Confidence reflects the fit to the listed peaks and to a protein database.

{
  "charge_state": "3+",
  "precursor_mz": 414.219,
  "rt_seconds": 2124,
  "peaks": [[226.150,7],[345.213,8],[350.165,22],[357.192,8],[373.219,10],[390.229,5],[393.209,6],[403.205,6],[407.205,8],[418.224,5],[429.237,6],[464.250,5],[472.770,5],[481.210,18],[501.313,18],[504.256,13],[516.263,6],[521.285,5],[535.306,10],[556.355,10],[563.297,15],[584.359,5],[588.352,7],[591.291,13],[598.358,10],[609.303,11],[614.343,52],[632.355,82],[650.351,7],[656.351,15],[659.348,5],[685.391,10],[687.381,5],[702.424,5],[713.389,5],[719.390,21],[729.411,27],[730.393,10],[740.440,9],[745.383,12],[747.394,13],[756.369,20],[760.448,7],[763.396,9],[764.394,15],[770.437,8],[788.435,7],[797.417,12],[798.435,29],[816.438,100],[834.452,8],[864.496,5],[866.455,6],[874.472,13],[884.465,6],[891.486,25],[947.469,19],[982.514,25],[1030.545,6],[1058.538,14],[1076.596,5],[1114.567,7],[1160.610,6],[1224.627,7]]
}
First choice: KMPKFKMPSF
Estimated confidence: 99%
PTMs: none
Chemical formula: C59H93N13O12S2
Calculated mass: 1239.6508 Da
Bonds covered: 5 of 9
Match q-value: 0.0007
Protein: Protein AHNAK2 (AHNAK2, Q8IVF2)
Organism: Homo sapiens
Observed mass: 1239.635 Da
Order taken from the database: K1-P3, P8-F10
Explained peaks:
| m/z | ion |
|---|---|
| 350.165 | y3 |
| 357.192 | b3 |
| 373.219 | internal-PKF |
| 407.205 | internal-FKM |
| 481.210 | y4 |
| 501.313 | internal-PKFK |
| 504.256 | internal-MPKF |
| 535.306 | internal-KFKM |
| 591.291 | y5-H2O |
| 609.303 | y5 |
| 614.343 | b5-H2O |
| 632.355 | b5 |
| 729.411 | internal-PKFKMP |
| 756.369 | y6 |
| 760.448 | b6 |
| 866.455 | y7-H2O |
| 874.472 | b7-NH3 |
| 884.465 | y7 |
| 891.486 | b7 |
| 1058.538 | b9-NH3 |

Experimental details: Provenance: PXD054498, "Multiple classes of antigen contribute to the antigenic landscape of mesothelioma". Source organism: Homo sapiens. Sample conditions: material: pleural effusion cells; clinical group: epithelioid malignant pleural mesothelioma; extract: HLA class I peptides (W6/32 immunoprecipitation). Protease digestion: not performed. Data acquired on Bruker Daltonics timsTOF series.